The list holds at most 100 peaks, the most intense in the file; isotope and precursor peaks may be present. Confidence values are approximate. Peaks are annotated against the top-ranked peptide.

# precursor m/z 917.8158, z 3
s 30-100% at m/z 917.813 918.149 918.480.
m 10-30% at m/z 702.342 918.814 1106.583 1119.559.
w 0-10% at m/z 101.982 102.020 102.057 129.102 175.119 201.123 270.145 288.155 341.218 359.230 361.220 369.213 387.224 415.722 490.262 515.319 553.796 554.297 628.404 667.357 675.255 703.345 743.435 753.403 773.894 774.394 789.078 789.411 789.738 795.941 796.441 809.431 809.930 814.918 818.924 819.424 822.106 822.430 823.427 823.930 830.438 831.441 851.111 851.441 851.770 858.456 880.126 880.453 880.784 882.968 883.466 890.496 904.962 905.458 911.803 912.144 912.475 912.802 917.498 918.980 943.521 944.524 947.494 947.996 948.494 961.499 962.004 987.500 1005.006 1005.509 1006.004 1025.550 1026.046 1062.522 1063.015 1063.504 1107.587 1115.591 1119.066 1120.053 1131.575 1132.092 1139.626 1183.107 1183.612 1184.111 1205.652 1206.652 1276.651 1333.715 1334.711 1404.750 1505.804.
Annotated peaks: 175.119 [y1]; 201.123 [b2]; 270.145 [b3-18]; 288.155 [b3]; 359.230 [a4]; 361.220 [y3]; 369.213 [b4-18]; 387.224 [b4]; 415.722 [y7^2+]; 490.262 [y4]; 515.319 [b5]; 553.796 [y9^2+]; 554.297 [y9^2+ isotope]; 628.404 [b6]; 667.357 [y11^2+]; 702.342 [y6]; 703.345 [y6 isotope]; 743.435 [b7]; 753.403 [y13^2+]; 773.894 [b14^2+]; 774.394 [b14^2+ isotope]; 814.918 [b15-17^2+]; 818.924 [y14^2+]; 819.424 [y14^2+ isotope]; 823.427 [b15^2+]; 823.930 [b15^2+ isotope]; 830.438 [y7]; 831.441 [y7 isotope]; 851.111 [y22^3+]; 851.441 [y22^3+ isotope]; 851.770 [y22^3+ 2nd isotope]; 858.456 [b8]; 882.968 [y15^2+]; 883.466 [y15^2+ isotope]; 904.962 [b16^2+]; 905.458 [b16^2+ isotope]; 911.803 [prec-18^3+]; 912.144 [prec-17^3+]; 912.475 [prec-17^3+ isotope]; 912.802 [prec-17^3+ 2nd isotope]; 917.813 [prec^3+]; 918.149 [prec^3+ isotope]; 918.480 [prec^3+ 2nd isotope]; 918.814 [prec^3+ 3rd isotope]; 943.521 [y8]; 944.524 [y8 isotope]; 947.494 [y16^2+]; 947.996 [y16^2+ isotope]; 948.494 [y16^2+ 2nd isotope]; 961.499 [b17^2+]; 962.004 [b17^2+ isotope]; 987.500 [b9]; 1005.006 [y17^2+]; 1005.509 [y17^2+ isotope]; 1006.004 [y17^2+ 2nd isotope]; 1025.550 [b18^2+]; 1026.046 [b18^2+ isotope]; 1062.522 [y18^2+]; 1063.015 [y18^2+ isotope]; 1106.583 [y9]; 1107.587 [y9 isotope]; 1115.591 [b10]; 1119.066 [y19^2+]; 1119.559 [y19^2+ isotope]; 1120.053 [y19^2+ 2nd isotope]; 1183.107 [y20^2+]; 1183.612 [y20^2+ isotope]; 1184.111 [y20^2+ 2nd isotope]; 1205.652 [y10]; 1206.652 [y10 isotope]; 1333.715 [y11]; 1334.711 [y11 isotope]; 1404.750 [y12]; 1505.804 [y13]
Best match: ISSVKLDDEKMTAQVYLKPDEVSR (prob. 0.99)
Formula: C119H199N31O41S; Monoisotopic mass: 2750.4160 Da; Error: +3.5 ppm; Cleavages seen: 20 of 23; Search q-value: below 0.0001; Source protein: Transcription termination/antitermination protein NusA (nusA, F0RCH8); Location: 296-319; Organism: Cellulophaga lytica; Observed mass: 2750.426 Da

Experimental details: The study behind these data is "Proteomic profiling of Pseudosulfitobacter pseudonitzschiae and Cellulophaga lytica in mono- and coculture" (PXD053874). Organisms in this study: Cellulophaga lytica and Pseudosulfitobacter pseudonitzschiae. Conditions of this sample: material: cells from agar colonies; medium: RMAR agar (1.2% agar). Enzymatic digestion was performed using trypsin. Spectra were acquired by HCD fragmentation; the instrument was Orbitrap Exploris 480.